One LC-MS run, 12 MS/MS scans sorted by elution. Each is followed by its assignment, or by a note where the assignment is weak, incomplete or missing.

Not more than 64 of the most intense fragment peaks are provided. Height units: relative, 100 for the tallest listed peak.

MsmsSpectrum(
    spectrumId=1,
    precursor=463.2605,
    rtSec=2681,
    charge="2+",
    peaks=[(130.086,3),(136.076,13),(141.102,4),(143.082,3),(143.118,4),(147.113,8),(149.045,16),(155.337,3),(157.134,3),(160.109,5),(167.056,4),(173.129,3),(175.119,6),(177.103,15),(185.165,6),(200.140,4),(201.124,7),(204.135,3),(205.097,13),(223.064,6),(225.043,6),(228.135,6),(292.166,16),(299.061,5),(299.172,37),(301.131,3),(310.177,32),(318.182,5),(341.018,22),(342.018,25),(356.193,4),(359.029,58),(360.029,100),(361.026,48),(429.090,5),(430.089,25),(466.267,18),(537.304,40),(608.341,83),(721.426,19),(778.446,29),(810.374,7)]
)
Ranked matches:
  FGIAAK(fo)YK: good, 90%
Bond coverage: 7 of 7; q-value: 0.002; Source protein: Non-selective voltage-gated ion channel VDAC3 (Vdac3, Q60931); Position in protein: 219-226; Stretches of unproven order: none
Annotated peaks: y1-NH3 = 130.09, immonium Y = 136.08, y1 = 147.11, a2 = 177.10, b2 = 205.10, y2-H2O = 292.17, int. AAK(fo) = 299.17, y2 = 310.18, b3 = 318.18, y3 = 466.27, y4 = 537.30, y5 = 608.34, y6 = 721.43, y7 = 778.45

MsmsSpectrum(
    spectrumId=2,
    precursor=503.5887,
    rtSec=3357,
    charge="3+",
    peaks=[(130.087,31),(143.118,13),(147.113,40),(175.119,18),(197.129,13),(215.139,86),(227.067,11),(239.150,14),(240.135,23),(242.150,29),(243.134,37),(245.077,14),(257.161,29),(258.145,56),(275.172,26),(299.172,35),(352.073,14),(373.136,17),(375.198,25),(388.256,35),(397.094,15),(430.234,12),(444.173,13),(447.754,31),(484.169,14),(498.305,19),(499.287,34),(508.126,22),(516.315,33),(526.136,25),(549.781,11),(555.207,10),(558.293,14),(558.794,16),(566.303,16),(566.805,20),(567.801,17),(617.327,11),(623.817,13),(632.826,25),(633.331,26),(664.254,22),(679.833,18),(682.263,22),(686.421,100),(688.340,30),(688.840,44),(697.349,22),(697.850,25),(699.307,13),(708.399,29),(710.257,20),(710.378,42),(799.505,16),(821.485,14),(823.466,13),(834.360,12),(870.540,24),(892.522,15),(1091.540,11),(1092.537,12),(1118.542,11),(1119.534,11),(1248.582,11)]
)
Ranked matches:
  IEDEQAIGIQLQK, carrying an aluminium ion in place of three protons (+23.958 Da) at an undetermined site: good, 90%
Source protein: Myosin-2 (Myh2, G3UW82); Position in protein: 1101-1113
Annotated peaks: y1-NH3 = 130.09, y1 = 147.11, a2 = 215.14, int. AIG = 242.15, b2 = 243.13, y2-H2O = 257.16, y2-NH3 = 258.15, y2 = 275.17, int. GIQ = 299.17, y3 = 388.26, int. D(al)EQ = 397.09, y4-H2O = 498.31, y4-NH3 = 499.29, y4 = 516.32, int. ED(al)EQ = 526.14, a6 = 682.26, y6 = 686.42, b6 = 710.26, y7 = 799.51, y8 = 870.54

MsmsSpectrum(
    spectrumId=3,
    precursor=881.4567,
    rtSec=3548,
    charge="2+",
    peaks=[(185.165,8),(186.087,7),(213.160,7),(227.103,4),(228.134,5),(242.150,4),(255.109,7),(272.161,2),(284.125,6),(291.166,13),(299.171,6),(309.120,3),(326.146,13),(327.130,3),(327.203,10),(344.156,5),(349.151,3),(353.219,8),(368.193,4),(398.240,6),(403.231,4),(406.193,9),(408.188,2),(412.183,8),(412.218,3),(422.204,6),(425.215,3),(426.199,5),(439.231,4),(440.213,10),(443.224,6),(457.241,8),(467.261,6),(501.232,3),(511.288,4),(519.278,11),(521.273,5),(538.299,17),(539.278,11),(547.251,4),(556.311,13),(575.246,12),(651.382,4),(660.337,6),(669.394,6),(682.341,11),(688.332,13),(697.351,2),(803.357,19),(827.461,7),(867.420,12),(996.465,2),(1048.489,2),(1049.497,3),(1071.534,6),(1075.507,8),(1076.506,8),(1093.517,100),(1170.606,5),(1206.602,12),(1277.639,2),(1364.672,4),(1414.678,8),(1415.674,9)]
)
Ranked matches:
  VLNASAIPEGQYIDSK(cam): tentative, 50%
  VLNASAIPEGQYID(cam)SK: speculative, 5%
The peaks do not settle the modification site.
Annotated peaks for the first candidate: a2 = 185.17, int. NA = 186.09, b2 = 213.16, int. PE = 227.10, int. LN = 228.13, int. SAI = 272.16, int. PEG = 284.13, y2 = 291.17, int. LNA = 299.17, b3 = 327.20, int. NASA = 344.16, int. GQY = 349.15, b4 = 398.24, y3 = 406.19, int. PEGQ = 412.18, b5-H2O = 467.26, y4 = 519.28, b6-H2O = 538.30, b6-NH3 = 539.28, b6 = 556.31, int. PEGQY = 575.25, b7-H2O = 651.38, b7 = 669.39, y5 = 682.34, int. PEGQYI = 688.33, y7 = 867.42, y8 = 996.47, y9-H2O = 1075.51, y9-H2O M+1 = 1076.51, y9 = 1093.52, y10 = 1206.60, y11 = 1277.64, y12 = 1364.67

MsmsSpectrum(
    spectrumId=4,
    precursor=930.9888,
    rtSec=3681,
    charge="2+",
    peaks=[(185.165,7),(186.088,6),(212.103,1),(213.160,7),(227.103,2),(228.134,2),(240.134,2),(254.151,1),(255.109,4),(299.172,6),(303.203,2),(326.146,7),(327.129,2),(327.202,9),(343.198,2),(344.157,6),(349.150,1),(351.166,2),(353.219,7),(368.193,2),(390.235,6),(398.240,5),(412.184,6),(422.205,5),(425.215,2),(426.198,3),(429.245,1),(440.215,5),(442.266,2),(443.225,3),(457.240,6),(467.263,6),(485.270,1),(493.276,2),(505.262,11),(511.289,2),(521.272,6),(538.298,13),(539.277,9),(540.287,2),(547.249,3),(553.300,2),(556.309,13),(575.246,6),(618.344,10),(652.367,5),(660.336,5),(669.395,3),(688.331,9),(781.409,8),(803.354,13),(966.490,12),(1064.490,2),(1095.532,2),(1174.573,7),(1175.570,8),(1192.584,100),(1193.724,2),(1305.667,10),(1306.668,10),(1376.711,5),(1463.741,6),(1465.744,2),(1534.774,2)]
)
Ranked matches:
  VLNASAIPEGQYIDSK(fo)K: good, 90%
Bond coverage: 13 of 16; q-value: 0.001; Source protein: Myosin-2 (Myh2, G3UW82); Position in protein: 731-747; Stretches of unproven order: V1-L2, G10-Q11, K16-K17
Annotated peaks: a2 = 185.17, int. NA = 186.09, b2 = 213.16, int. PE = 227.10, int. LN = 228.13, int. LNA = 299.17, y2 = 303.20, b3 = 327.20, int. ASAI = 343.20, int. NASA = 344.16, int. GQY = 349.15, y3 = 390.24, b4 = 398.24, int. PEGQ = 412.18, b5-H2O = 467.26, b5 = 485.27, y4 = 505.26, b6-H2O = 538.30, b6-NH3 = 539.28, b6 = 556.31, int. PEGQY = 575.25, y5 = 618.34, b7-NH3 = 652.37, b7 = 669.40, int. PEGQYI = 688.33, y6 = 781.41, y8 = 966.49, y9 = 1095.53, y10-H2O = 1174.57, y10-H2O M+1 = 1175.57, y10 = 1192.58, y11 = 1305.67, y11 M+1 = 1306.67, y12 = 1376.71, y13 = 1463.74, y14 = 1534.77

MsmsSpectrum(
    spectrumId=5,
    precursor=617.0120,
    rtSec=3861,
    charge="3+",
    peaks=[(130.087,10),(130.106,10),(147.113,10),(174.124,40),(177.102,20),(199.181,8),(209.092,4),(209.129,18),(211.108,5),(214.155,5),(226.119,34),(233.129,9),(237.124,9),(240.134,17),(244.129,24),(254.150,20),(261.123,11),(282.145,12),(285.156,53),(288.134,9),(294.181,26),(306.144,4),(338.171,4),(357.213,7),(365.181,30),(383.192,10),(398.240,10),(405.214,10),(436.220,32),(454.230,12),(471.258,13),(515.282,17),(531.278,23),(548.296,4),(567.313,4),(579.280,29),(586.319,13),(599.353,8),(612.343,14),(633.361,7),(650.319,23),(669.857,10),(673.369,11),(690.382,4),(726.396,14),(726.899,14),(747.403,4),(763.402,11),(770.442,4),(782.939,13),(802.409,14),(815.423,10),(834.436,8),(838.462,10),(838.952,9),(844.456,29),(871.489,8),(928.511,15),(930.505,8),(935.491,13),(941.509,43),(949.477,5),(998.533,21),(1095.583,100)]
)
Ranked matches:
  (cam)-VQILDKPGPPGGPIEFK: fair, 70%
Annotated peaks: y1-NH3 = 130.09, y1 = 147.11, int. DK = 244.13, b2 = 285.16, y2 = 294.18, int. LDK = 357.21, b3 = 398.24, y3-H2O = 405.21, y9++ = 471.26, y11++ = 548.30, y12++ = 612.34, y5 = 633.36, y13++ = 669.86, y6 = 690.38, y14++ = 726.40, y14++ M+1 = 726.90, y7 = 747.40, y15++ = 782.94, y16-NH3++ = 838.46, y8 = 844.46, y9 = 941.51, y10 = 998.53, y11 = 1095.58

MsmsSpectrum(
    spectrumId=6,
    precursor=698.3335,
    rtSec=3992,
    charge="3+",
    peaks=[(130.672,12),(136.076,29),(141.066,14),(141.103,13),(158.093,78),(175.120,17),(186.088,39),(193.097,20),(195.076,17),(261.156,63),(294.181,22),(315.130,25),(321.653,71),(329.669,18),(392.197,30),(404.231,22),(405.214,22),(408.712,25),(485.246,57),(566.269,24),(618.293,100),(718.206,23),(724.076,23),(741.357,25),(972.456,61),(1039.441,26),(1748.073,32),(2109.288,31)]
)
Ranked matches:
  NAENAIEALKEYEPEMGK(cam): speculative, 30%
  NAENAIEALKEYEPEM(cam)GK: speculative, 10%
The peaks do not settle the modification site.
Annotated peaks for the first candidate: immonium Y = 136.08, a2 = 158.09, b2 = 186.09, y2 = 261.16, b3 = 315.13, y3 = 392.20, y5 = 618.29, y8 = 1039.44

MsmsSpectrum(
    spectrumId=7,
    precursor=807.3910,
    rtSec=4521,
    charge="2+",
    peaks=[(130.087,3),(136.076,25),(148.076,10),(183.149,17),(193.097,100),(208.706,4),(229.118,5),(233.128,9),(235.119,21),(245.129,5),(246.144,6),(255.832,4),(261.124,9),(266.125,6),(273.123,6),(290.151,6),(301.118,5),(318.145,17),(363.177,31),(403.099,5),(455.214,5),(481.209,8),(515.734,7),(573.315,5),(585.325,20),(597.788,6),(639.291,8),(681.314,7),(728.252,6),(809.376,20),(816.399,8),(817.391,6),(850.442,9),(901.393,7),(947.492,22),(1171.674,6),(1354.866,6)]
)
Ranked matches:
  (cam)-YPYWPHQPIENL: fair, 70%
Annotated peaks: immonium Y = 136.08, a1 = 193.10, y2-NH3 = 229.12, int. PY-CO = 233.13, int. PH = 235.12, y2 = 246.14, int. PY = 261.12, int. HQ = 266.13, a2 = 290.15, b2 = 318.15, int. PHQ = 363.18, b3 = 481.21, int. PHQPI = 573.32, y5 = 585.33, int. PYWPH = 681.31, int. PYWPHQ = 809.38, y7 = 850.44, b6 = 901.39, y8 = 947.49

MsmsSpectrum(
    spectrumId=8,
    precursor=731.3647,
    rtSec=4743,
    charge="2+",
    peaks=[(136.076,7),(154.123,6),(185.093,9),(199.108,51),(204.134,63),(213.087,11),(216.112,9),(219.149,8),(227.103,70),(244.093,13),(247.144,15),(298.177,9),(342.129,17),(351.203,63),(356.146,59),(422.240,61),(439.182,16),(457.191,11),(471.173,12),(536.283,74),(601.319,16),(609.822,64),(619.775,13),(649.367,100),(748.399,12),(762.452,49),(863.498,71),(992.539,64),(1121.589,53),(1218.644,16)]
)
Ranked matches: not identified

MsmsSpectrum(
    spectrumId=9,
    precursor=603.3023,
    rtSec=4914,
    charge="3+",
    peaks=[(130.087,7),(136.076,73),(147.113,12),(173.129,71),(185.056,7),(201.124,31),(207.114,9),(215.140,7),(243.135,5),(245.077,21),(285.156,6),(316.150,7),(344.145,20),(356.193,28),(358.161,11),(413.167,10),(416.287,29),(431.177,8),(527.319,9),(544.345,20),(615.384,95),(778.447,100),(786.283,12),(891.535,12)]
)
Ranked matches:
  SIDDLEDELYAQK(fo)LK: good, 90%
Bond coverage: 9 of 14; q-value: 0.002; Source protein: Tropomyosin alpha-1 chain (Tpm1, P58771); Position in protein: 252-266; Stretches of unproven order: S1-I2, L5-E8, K13-L14
Annotated peaks: y1-NH3 = 130.09, immonium Y = 136.08, y1 = 147.11, a2 = 173.13, b2 = 201.12, int. LE-CO = 215.14, int. LE = 243.14, int. ED = 245.08, int. QK(fo) = 285.16, b3 = 316.15, int. IDD = 344.15, int. AQK(fo) = 356.19, int. DLE = 358.16, b4-H2O = 413.17, y3 = 416.29, b4 = 431.18, y4-NH3 = 527.32, y4 = 544.35, y5 = 615.38, y6 = 778.45, y7 = 891.54

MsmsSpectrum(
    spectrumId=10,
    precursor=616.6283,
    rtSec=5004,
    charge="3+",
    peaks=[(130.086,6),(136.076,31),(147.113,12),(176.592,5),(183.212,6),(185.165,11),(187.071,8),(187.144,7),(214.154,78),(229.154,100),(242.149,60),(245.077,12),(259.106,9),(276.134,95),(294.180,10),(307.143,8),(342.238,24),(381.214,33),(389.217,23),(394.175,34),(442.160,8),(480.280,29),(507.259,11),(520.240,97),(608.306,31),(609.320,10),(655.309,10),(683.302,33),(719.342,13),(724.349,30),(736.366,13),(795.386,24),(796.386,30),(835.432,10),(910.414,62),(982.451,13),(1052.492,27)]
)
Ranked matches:
  (cam)-AIYDYIAADADEVSFK: fair, 75%
Annotated peaks: y1-NH3 = 130.09, immonium Y = 136.08, y1 = 147.11, int. AD = 187.07, a2 = 214.15, b2 = 242.15, int. DE = 245.08, y2 = 294.18, y3 = 381.21, int. YDY = 442.16, y4 = 480.28, b4 = 520.24, y5 = 609.32, a5 = 655.31, b5 = 683.30, y6 = 724.35, y7 = 795.39, b6 = 796.39, y8 = 910.41, y10 = 1052.49

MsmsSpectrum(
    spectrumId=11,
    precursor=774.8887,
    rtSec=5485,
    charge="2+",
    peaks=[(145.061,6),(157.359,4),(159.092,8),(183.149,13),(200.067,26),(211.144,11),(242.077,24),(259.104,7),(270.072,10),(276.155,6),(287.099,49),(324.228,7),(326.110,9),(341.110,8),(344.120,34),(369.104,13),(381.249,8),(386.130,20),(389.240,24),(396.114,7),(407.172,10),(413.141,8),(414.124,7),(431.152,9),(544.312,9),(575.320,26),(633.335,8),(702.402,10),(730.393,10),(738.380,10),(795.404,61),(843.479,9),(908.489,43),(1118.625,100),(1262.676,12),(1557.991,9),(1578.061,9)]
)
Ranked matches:
  (cam)-DNGSPILGYWLEK: tentative, 45%
  D(cam)NGSPILGYWLEK: speculative, 20%
The peaks do not settle the modification site.
Annotated peaks for the first candidate: a1 = 145.06, immonium W = 159.09, int. PI-CO = 183.15, int. PI = 211.14, a2 = 259.10, b2-NH3 = 270.07, y2 = 276.16, b2 = 287.10, int. PIL = 324.23, b3-H2O = 326.11, b3 = 344.12, int. PILG = 381.25, y3 = 389.24, int. GYW = 407.17, b4-H2O = 413.14, b4-NH3 = 414.12, b4 = 431.15, int. PILGY = 544.31, y4 = 575.32, int. PILGYW = 730.39, y5 = 738.38, y6 = 795.40, y7 = 908.49, y9 = 1118.63, y11 = 1262.68

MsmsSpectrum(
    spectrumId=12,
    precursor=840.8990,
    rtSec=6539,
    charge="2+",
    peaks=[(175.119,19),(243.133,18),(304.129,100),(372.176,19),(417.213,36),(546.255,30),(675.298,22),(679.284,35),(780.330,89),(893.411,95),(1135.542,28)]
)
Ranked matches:
  (fo)-QFLEELLTTQC(cam)DR: good, 90%
Bond coverage: 8 of 12; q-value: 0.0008; Stretches of unproven order: Q1-F2, T9-D12
Annotated peaks: y1 = 175.12, int. LE = 243.13, b2 = 304.13, int. LEE = 372.18, b3 = 417.21, b4 = 546.26, b5 = 675.30, y5 = 679.28, y6 = 780.33, y7 = 893.41, y9 = 1135.54

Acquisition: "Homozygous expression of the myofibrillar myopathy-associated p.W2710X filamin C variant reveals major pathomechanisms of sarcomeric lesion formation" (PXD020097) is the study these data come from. organism=Mus musculus. The study examines homozygous knock-in mice carrying the myofibrillar myopathy-associated filamin C p.W2711X truncation to uncover mechanisms of sarcomeric lesion formation. Type I and type II fibers were laser-microdissected from soleus muscle of homozygous and wild-type mice and compared by label-free spectral-counting proteomics. Laser microdissection of type I and II soleus fiber sarcoplasm; formic acid lysis, reduction/alkylation, tryptic digestion; ~200 ng peptides on UltiMate 3000 nano LC coupled to Q Exactive, label-free DDA; Mascot search, spectral counting. Sample conditions: material: soleus muscle fiber sarcoplasm, laser-microdissected; extract: tryptic digest. The proteins were cleaved with trypsin. Spectrometer: Q Exactive.